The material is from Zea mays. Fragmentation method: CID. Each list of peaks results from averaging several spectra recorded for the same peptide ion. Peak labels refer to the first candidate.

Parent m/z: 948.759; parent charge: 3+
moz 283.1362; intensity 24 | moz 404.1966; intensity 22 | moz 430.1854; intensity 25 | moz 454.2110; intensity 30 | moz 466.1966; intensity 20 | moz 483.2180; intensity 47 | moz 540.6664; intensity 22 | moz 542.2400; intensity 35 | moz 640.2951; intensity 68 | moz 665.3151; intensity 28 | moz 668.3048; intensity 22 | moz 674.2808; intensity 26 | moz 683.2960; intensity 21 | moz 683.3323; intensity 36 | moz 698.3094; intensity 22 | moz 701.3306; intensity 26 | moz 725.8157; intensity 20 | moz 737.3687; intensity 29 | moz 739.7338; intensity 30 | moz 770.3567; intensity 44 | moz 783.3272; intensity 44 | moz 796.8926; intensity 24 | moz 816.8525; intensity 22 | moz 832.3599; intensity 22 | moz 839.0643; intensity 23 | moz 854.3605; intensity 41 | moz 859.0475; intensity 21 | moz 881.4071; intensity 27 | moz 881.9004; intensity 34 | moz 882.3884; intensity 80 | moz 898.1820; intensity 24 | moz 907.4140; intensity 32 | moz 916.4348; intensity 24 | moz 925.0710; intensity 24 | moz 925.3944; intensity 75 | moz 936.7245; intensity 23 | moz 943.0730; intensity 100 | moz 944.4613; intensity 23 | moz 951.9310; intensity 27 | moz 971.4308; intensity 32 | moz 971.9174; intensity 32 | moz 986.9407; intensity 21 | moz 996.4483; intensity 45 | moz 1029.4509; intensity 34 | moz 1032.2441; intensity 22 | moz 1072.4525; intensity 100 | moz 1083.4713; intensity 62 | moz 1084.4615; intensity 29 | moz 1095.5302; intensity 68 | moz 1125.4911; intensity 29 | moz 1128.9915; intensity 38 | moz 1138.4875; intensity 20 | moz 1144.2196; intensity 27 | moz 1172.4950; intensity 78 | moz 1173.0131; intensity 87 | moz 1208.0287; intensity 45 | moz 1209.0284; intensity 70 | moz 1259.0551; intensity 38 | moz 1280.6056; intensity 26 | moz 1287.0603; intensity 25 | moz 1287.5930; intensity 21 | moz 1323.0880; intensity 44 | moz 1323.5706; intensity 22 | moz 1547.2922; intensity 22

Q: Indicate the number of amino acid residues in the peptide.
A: 27 residues long.

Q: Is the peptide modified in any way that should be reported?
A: Yes. On the peptide: carbamidomethylation on C26.

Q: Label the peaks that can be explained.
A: 454.2110 y3+ +FC[+57.0215]K | 854.3605 y7+ | 925.3944 y8+ +A | 996.4483 y9+ +A | 1083.4713 y10+ +S | 542.2400 y10++ | 640.2951 y12++ +PV | 971.4308 y17++ | 1072.4525 y19++ +SD | 1128.9915 y20++ +L | 1172.4950 y21++ +S | 1208.0287 y22++ +A | 1287.0603 y24++ +GT | 430.1854 b5+ | 701.3306 b8+ +ASL | 668.3048 b13++ | 725.8157 b14++ +D | 783.3272 b15++ +D | 881.4071 b17++ +PV | 483.2180 b6-H2O+ | 683.3323 b8-H2O+ | 770.3567 b9-H2O+ | 986.9407 b20-H2O++ | 943.0730 precursor-NH3+++ | 881.9004 b17++ 13C | 971.9174 y17++ 13C | 1084.4615 y10+ 13C | 1173.0131 y21++ 13C

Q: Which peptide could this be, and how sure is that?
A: EAAGTASLSDERFDDPVSAAEEAAFC[+57.0215]K
Estimated probability: 99%
Next best: -